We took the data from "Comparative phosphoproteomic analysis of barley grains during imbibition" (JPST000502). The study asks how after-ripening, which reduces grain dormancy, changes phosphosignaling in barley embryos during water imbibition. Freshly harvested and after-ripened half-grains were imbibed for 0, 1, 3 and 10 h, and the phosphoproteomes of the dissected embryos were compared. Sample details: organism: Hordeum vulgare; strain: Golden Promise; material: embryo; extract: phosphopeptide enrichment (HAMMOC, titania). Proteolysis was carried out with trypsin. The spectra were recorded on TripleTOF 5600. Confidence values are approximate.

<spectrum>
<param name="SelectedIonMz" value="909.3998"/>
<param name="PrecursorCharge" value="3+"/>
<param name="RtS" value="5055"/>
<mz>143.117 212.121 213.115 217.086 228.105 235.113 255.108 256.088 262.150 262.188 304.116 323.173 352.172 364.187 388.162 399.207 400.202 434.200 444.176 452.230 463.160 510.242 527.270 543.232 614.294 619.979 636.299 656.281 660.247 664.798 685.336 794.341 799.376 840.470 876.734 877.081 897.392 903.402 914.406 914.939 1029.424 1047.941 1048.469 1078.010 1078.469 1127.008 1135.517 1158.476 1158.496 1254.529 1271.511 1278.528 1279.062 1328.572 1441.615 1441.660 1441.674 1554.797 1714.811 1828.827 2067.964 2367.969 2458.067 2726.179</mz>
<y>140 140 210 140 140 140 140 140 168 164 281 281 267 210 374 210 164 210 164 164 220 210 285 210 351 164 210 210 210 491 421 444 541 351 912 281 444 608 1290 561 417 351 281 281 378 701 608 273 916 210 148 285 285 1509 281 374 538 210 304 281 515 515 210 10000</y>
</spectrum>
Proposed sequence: GISTDSAS[+79.9663]VNC[+57.0215]LLGLEDDNASQHSR 80% / GISTDS[+79.9663]ASVNC[+57.0215]LLGLEDDNASQHSR 15%
Too few site-determining ions to place the modification firmly.
Precursor neutral mass: 2725.178 Da
Peak assignments under the best match: 143.12 is a2, 262.15 is y2, 388.16 is int. NC[+57.0215]L, 399.21 is y3, 400.20 is y7^2, 510.24 is y4-17, 527.27 is y4, 543.23 is b6-18, 614.29 is y5, 656.28 is y12-17^2, 664.80 is y12^2, 685.34 is y6, 799.38 is y7, 876.73 is prec-98^3, 897.39 is y8-17, 903.40 is prec-18^3, 914.41 is y8, 1029.42 is y9, 1047.94 is y18^2, 1078.01 is y20-98^2, 1135.52 is y21-98^2, 1158.48 is y10, 1254.53 is y11-17, 1278.53 is y23^2, 1328.57 is y12, 1441.66 is y13, 1714.81 is y15, 1828.83 is y16, 2067.96 is y19-98, 2367.97 is y21, 2458.07 is y23-98